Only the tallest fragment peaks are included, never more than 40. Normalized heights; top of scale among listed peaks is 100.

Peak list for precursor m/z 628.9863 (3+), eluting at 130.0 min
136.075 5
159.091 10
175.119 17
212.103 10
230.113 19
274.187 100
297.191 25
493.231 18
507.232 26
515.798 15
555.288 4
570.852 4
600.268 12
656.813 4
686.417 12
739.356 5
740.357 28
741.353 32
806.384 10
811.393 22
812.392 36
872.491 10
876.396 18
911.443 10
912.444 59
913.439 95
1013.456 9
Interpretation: RAQYQNDHWLLADVR
Chance of being right: 90%
Alternative assignments: none in contention
PTMs: none; Chemical formula: C83H125N27O24; Backbone bonds with an ion: 6 of 14; Source protein: LPS export ABC transporter permease LptG (PP_0983, Q88P70); Location: 190-204; Organism: Pseudomonas putida; Measured neutral mass: 1883.937 Da
Fragment assignments: Y immonium = 136.075; W immonium = 159.091; y1 = 175.119; y2 = 274.187; b8++ = 507.232; b9++ = 600.268; b10++ = 656.813; y6 = 686.417; b12-NH3++ = 740.357; b13++ = 806.384; y7 = 872.491; b7 = 876.396; b8 = 1013.456

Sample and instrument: The biological source of the sample is Pseudomonas putida KT2440. Recorded for this sample: strain: PaW85 (KT2440 isogenic); material: whole cells; genotype: rluA deletion; medium: M9 glucose + casamino acids; time: mid-log phase. Digested with trypsin. Data acquired on LTQ Orbitrap XL.